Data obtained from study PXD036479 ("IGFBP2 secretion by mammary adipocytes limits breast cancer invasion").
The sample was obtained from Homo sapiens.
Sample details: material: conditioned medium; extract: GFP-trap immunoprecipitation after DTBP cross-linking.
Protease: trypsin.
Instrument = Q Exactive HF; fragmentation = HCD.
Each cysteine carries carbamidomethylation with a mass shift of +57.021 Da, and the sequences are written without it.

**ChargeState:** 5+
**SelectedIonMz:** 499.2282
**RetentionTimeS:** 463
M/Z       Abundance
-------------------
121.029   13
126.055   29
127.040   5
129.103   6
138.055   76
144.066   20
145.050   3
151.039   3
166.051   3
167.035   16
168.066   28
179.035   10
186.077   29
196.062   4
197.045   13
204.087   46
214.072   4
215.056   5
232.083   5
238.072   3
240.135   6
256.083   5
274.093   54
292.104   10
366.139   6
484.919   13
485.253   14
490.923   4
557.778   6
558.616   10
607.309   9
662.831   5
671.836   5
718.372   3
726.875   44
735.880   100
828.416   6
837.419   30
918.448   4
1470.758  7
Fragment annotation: none
First choice: none found
Observed mass: 2491.105 Da